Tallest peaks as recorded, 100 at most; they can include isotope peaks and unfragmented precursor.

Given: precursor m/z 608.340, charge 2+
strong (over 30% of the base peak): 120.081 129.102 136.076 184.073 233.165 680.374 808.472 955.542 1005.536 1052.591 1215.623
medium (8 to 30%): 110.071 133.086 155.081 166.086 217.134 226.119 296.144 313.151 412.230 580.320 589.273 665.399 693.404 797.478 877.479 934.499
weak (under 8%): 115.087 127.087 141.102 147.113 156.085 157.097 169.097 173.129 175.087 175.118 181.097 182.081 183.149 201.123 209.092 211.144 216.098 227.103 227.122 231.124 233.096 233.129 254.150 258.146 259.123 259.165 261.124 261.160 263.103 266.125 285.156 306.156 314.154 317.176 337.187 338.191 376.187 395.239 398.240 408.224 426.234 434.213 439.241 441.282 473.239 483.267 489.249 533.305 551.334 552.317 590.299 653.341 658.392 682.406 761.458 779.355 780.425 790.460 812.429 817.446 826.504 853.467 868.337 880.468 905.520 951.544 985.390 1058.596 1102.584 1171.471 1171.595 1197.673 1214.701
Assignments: 182.081: y1 +Y, 552.317: y4 +LRT, 665.399: y5 +I, 780.425: y6 +D, 877.479: y7 +P, 439.241: y7(2+), 934.499: y8 +G, 1005.536: y9 +A, 1102.584: y10 +P, 211.144: b2 +LP, 183.149: a2, 136.076: Y immonium
Interpretation: LPAGPDILRTY [90%]
Modifications: none
Monoisotopic mass: 1214.6659 Da
Matched intensity: 14%
Bond coverage: 8 of 10
Protein: Protein MAL2 (MAL2, Q969L2)
Residues: 25-35
Protein's organism: Homo sapiens

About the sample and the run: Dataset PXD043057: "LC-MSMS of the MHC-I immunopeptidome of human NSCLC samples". organism=Homo sapiens. Take into account that no protease digestion was applied to these peptides. Mass spectrometer used: orbitrap.